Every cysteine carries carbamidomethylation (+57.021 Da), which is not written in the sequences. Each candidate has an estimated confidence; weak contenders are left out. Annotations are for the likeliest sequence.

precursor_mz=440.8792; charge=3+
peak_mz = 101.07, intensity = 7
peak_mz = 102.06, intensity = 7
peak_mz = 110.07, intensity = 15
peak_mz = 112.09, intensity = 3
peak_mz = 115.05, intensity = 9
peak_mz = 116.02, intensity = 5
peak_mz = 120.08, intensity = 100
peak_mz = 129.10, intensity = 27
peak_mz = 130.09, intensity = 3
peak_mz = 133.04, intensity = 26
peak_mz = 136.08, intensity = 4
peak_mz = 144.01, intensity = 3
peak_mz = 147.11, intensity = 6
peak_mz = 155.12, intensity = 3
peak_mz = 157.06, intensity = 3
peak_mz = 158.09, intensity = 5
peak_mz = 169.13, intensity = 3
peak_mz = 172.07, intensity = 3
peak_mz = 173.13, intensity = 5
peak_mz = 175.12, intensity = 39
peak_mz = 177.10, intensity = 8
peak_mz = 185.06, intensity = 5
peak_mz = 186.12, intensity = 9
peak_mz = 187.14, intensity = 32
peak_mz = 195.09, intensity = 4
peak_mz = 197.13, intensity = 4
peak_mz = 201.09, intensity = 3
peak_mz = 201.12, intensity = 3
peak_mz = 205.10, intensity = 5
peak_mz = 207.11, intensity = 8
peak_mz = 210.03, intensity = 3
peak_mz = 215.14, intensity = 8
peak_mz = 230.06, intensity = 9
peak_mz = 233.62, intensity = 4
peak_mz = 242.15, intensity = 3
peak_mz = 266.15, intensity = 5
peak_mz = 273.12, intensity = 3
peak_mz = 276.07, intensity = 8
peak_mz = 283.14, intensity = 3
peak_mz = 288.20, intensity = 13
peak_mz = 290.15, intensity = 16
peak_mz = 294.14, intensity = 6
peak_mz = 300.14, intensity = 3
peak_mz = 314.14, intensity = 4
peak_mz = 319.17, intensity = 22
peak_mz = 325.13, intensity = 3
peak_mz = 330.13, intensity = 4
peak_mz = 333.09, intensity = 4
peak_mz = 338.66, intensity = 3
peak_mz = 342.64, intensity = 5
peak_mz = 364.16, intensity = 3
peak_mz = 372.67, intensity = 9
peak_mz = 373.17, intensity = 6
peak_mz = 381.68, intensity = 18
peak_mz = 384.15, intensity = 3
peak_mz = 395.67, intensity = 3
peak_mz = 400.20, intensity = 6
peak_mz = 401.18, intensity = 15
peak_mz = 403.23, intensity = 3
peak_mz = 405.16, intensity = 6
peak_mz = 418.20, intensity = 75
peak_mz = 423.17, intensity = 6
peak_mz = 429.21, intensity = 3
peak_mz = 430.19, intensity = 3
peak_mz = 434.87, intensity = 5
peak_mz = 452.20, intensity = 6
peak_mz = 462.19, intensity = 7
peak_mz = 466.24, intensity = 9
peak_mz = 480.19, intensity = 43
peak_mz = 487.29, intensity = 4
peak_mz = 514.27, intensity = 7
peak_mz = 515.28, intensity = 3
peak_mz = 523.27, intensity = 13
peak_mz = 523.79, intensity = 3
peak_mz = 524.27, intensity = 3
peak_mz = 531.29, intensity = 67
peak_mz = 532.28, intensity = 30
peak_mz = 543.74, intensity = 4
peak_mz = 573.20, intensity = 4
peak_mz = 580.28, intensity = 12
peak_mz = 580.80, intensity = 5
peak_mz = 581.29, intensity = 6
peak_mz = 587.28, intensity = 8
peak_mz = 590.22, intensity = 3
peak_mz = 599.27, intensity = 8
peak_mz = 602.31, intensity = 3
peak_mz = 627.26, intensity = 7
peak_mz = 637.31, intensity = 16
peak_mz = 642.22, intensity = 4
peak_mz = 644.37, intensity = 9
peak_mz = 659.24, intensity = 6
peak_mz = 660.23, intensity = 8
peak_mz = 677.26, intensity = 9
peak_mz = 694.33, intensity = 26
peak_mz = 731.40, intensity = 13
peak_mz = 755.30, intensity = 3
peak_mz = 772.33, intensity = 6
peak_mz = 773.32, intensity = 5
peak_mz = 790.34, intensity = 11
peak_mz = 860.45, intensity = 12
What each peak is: [(175.12, "y1"), (290.15, "y2"), (418.20, "y3"), (531.29, "y4"), (266.15, "y4++"), (644.37, "y5"), (731.40, "y6"), (860.45, "y7"), (580.80, "y10++"), (276.07, "b2"), (333.09, "b3"), (590.22, "b5"), (677.26, "b6"), (790.34, "b7"), (395.67, "b7++"), (158.09, "y1-NH3"), (273.12, "y2-NH3"), (400.20, "y3-H2O"), (401.18, "y3-NH3"), (201.09, "y3-NH3++"), (514.27, "y4-NH3"), (573.20, "b5-NH3"), (659.24, "b6-H2O"), (660.23, "b6-NH3"), (330.13, "b6-H2O++"), (772.33, "b7-H2O"), (773.32, "b7-NH3"), (133.04, "a1"), (430.19, "internal DGKE"), (101.07, "imm. Q"), (102.06, "imm. E"), (112.09, "imm. R-NH3")]
Potential peptides: {"CDGKESLLQDR": 0.99}
PTMs: only the fixed ones; Elemental formula: C52H89N17O21S; Monoisotopic mass: 1319.6140 Da; Precursor mass error: +1.4 ppm; Share of listed intensity explained: 39%; Protein: Trichohyalin (TCHH, Q07283); Protein's organism: Homo sapiens; Measured neutral mass: 1319.616 Da; Order not fixed by the main ion series: none
Likely also present: HGGGGGGFGGGGFGSR (3+, m/z 440.87): b2 195.09, y3 319.17, b6 423.17, y4 466.24, b7 480.19, y6 580.28, b8 627.26, y7 637.31, y8 694.33

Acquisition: Organism: Homo sapiens. Experimental condition: material: reconstructed human epidermis. Proteins were subjected to digestion with trypsin. The spectra were recorded on Q Exactive HF.